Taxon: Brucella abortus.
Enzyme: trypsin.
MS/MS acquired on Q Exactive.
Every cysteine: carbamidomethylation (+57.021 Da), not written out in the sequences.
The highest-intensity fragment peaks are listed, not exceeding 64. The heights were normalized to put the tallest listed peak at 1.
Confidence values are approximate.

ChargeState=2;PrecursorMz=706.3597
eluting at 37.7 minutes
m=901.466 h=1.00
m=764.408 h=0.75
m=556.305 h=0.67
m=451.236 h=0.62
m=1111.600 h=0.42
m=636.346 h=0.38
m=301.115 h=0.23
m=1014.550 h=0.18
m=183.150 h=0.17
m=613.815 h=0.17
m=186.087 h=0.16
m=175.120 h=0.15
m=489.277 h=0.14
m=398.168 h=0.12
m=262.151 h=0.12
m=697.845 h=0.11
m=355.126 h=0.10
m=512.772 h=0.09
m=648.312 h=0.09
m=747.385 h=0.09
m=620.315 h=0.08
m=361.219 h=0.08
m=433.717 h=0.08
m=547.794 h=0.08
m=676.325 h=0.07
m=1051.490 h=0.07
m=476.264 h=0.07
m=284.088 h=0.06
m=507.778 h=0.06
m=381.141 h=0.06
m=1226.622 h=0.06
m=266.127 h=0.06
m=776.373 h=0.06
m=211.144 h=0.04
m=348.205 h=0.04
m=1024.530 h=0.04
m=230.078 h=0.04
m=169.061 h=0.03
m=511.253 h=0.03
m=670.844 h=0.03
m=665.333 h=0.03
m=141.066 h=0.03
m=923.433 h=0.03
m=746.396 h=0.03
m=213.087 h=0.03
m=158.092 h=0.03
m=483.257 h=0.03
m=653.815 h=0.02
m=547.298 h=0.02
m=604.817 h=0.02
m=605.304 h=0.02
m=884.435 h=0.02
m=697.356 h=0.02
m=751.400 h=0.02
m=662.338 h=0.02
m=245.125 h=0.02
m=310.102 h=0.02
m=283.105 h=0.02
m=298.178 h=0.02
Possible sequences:
  ANDPIHQFQVSR (0.99)
PTMs: none
Molecular formula: C61H94N20O19
Theoretical neutral mass: 1410.7004 Da
Precursor mass error: +3.1 ppm
Matched intensity: 93%
Bonds covered: 11 of 11
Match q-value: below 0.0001
Source protein: ATP synthase subunit a (atpB, Q57EY0)
Residues: 2-13
Measured neutral mass: 1410.705 Da
Assigned peaks: y1 175.120 | y2 262.151 | y3 361.219 | y4 489.277 | y5 636.346 | y6 764.408 | y7 901.466 | y7++ 451.236 | y8 1014.550 | y8++ 507.778 | y9 1111.600 | y9++ 556.305 | y10 1226.622 | y10++ 613.815 | y11++ 670.844 | b2 186.087 | b3 301.115 | b4 398.168 | b5 511.253 | b6 648.312 | b7 776.373 | b8 923.433 | b9 1051.490 | y2-NH3 245.125 | y6-H2O 746.396 | y6-NH3 747.385 | y7-NH3 884.435 | y9-H2O++ 547.298 | y9-NH3++ 547.794 | y10-H2O++ 604.817 | y10-NH3++ 605.304 | b2-NH3 169.061 | b3-H2O 283.105 | b3-NH3 284.088 | b4-NH3 381.141 | a2 158.092 | a5 483.257 | a6 620.315 | parent-H2O++ 697.356 | parent-NH3++ 697.845 | int. PI-CO 183.150 | int. PI 211.144 | int. DP 213.087 | int. ND 230.078 | int. HQ 266.127 | int. PIH 348.205 | int. PIHQ 476.264